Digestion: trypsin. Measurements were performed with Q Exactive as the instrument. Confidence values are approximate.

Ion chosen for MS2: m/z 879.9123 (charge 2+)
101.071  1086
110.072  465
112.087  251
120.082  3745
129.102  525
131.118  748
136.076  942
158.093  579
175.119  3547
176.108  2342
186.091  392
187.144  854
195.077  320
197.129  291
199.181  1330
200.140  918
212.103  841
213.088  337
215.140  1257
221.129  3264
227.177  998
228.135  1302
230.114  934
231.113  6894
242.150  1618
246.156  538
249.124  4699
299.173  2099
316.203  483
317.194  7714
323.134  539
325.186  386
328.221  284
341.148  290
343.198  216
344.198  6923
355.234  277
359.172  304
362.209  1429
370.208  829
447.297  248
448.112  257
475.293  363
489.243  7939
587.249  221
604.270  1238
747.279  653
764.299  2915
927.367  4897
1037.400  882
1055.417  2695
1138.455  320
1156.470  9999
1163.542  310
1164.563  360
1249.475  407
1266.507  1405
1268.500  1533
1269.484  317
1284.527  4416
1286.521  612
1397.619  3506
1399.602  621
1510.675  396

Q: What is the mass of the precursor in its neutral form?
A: Mass (neutral) 1757.810 Da, computed as (m/z − 1.00728) × 2.

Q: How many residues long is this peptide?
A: It contains 15 residues.

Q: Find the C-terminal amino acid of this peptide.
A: Arginine (R).

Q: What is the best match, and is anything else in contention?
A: FTILQTQYC(cam)DGDAAR
How sure: very strong, 99%

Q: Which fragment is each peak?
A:
Imm-Q 101.071
Imm-R-NH3 112.087
Imm-F 120.082
Imm-Y 136.076
y(1)-NH3 158.093
y(1) 175.119
internal TI-CO 187.144
internal TI-H2O 197.129
internal IL-CO 199.181
internal QT-H2O 212.103
internal TI 215.140
a(2) 221.129
internal IL 227.177
internal QT 230.114
b(2)-H2O 231.113
internal LQ 242.150
y(2) 246.156
b(2) 249.124
y(3) 317.194
internal LQT-H2O 325.186
internal LQT 343.198
b(3)-H2O 344.198
internal ILQ 355.234
b(3) 362.209
a(4) 447.297
internal C(cam)DGD 448.112
b(4) 475.293
y(5) 489.243
y(6)-NH3 587.249
y(6) 604.270
y(7)-NH3 747.279
y(7) 764.299
y(8) 927.367
y(9) 1055.417
y(10)-H2O 1138.455
y(10) 1156.470
y(11) 1284.527
y(12) 1397.619

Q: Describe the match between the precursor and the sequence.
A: Using the theoretical m/z of 879.9094, one obtains an error of +3.3 ppm.

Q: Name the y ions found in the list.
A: y1, y2, y3, y5, y6, y7, y8, y9, y10, y11 and y12.